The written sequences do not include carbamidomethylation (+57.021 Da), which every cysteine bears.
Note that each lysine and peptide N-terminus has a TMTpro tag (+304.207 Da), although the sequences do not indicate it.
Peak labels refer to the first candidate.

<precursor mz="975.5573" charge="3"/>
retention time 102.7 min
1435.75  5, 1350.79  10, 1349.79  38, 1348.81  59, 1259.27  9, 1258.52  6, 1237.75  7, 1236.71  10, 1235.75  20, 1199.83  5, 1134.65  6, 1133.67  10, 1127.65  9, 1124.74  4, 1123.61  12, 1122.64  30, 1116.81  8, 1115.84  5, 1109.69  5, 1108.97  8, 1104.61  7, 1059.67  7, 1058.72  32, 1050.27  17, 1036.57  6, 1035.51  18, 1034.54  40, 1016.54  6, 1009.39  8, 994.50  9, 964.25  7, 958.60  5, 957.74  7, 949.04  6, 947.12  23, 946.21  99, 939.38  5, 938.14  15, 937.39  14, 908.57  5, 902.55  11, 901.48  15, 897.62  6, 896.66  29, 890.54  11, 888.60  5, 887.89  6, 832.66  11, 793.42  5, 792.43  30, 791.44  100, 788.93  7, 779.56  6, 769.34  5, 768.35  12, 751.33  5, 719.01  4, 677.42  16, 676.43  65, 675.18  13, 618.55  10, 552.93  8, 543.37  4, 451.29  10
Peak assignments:
| m/z | ion |
|---|---|
| 451.29 | y1 |
| 676.43 | y3 |
| 791.44 | y4 |
| 890.54 | y5 |
| 1034.54 | y7 |
| 1133.67 | y8 |
| 788.93 | y12 2+ |
| 779.56 | b4 |
| 908.57 | b5 |
| 1122.64 | b7 |
| 1235.75 | b8 |
| 618.55 | b8 2+ |
| 1348.81 | b9 |
| 1435.75 | b10 |
| 832.66 | b12 2+ |
| 896.66 | b13 2+ |
| 946.21 | b14 2+ |
| 1016.54 | y7-H2O |
| 1104.61 | b7-H2O |
| 1058.72 | b17-H2O 2+ |
| 677.42 | y3 isotope |
| 792.43 | y4 isotope |
| 1035.51 | y7 isotope |
| 1123.61 | b7 isotope |
| 1134.65 | y8 isotope |
| 1236.71 | b8 isotope |
| 1349.79 | b9 isotope |
Peptide matches:
1) IFTLETILISNNQVGSVDPQK, almost certain
Mods: only the fixed ones | Formula: C119[13C]14H220N28[15N]4O40 | Error: -0.5 ppm | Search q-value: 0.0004 | Species: Homo sapiens | Order not fixed by the main ion series: I1-L4, T6-I7, G15-S16, P19-Q20

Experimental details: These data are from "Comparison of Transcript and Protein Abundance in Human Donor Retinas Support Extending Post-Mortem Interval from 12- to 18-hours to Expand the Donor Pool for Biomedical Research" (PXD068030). The sample is from Homo sapiens. The sample was digested using trypsin. Setup: Orbitrap Eclipse, CID. Expect fragment mass errors of up to 0.5 m/z.